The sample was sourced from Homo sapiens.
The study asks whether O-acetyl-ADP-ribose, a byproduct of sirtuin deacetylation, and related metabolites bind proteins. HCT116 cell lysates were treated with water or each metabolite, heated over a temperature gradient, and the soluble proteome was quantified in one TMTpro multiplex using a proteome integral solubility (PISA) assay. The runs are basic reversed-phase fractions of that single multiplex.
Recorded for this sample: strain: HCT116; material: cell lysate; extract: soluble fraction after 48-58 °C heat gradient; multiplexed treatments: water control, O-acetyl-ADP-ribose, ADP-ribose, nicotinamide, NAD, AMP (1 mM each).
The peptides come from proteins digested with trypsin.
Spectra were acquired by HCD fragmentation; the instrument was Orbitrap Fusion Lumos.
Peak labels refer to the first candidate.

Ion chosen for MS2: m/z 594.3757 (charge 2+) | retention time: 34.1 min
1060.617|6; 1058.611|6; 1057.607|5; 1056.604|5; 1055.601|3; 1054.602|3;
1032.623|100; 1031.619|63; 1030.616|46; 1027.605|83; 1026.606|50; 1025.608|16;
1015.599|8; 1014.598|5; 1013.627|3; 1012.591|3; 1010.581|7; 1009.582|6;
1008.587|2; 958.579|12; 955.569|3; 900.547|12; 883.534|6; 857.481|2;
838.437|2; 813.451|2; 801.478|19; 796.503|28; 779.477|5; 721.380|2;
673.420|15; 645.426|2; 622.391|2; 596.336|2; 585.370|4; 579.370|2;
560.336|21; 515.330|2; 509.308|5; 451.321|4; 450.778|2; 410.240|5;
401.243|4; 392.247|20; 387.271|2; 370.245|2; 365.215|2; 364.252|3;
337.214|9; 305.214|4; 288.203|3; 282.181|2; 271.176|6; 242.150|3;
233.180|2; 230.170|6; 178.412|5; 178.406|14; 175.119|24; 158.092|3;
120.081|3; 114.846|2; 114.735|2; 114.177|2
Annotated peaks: y1 = 175.119 | y2 = 288.203 | y3 = 387.271 | y4 = 515.330 | y7 = 796.503 | b1 = 392.247 | b3 = 560.336 | b4 = 673.420 | b5 = 801.478 | b6 = 900.547 | b7 = 1013.627 | y1-NH3 = 158.092 | y2-NH3 = 271.176 | y3-NH3 = 370.245 | y7-NH3 = 779.477 | a1 = 364.252 | a4 = 645.426 | p-H2O 2+ = 585.370 | int(PAL) = 282.181 | int(PALQ) = 410.240 | int(PALQV) = 509.308 | int(PALQVL) = 622.391 | intact tag = 305.214
Peptide candidates:
- [TMTpro]-SPALQVLR, 99%
Mods: a TMTpro tag on the N-terminus
Molecular formula: C47[13C]7H95N13[15N]2O14
Monoisotopic mass: 1186.7358 Da
Mass error: +0.8 ppm
Share of listed intensity explained: 27%
Source protein: Small ribosomal subunit protein mS39 (PTCD3, Q96EY7)
Taxon: Homo sapiens